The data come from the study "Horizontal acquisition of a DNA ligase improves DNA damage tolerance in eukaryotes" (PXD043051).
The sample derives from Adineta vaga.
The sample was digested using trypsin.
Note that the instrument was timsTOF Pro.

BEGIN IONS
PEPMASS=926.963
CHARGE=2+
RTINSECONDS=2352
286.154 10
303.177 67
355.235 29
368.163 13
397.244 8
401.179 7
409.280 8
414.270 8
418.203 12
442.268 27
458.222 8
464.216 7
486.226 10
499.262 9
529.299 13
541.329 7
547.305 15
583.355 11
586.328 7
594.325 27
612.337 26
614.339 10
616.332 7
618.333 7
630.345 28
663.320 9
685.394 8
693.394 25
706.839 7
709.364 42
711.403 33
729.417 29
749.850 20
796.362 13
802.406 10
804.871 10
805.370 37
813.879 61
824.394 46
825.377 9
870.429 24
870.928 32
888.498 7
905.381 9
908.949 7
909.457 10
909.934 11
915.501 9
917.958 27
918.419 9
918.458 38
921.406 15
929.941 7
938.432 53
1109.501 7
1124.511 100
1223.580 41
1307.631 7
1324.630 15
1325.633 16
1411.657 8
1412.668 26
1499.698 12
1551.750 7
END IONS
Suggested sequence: ILQSSTVWNDYKDQR
Est. probability: 0.99
Elemental formula: C81H125N23O27; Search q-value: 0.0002
Labelled peaks: y2-NH3 at 286.154, y2 at 303.177, b3 at 355.235, y3-NH3 at 401.179, a4 at 414.270, y3 at 418.203, b4 at 442.268, b5 at 529.299, b6-H2O at 612.337, b6 at 630.345, y5 at 709.364, b7-H2O at 711.403, b7 at 729.417, y12++ at 749.850, y13-H2O++ at 804.871, y13-NH3++ at 805.370, y13++ at 813.879, y6 at 824.394, y14++ at 870.429, y14++ iso1 at 870.928, b8 at 915.501, precursor-H2O++ at 917.958, precursor-NH3++ at 918.458, y7-NH3 at 921.406, y7 at 938.432, y8 at 1124.511, y9 at 1223.580, b11 at 1307.631, y10 at 1324.630, y10 iso1 at 1325.633, y11 at 1411.657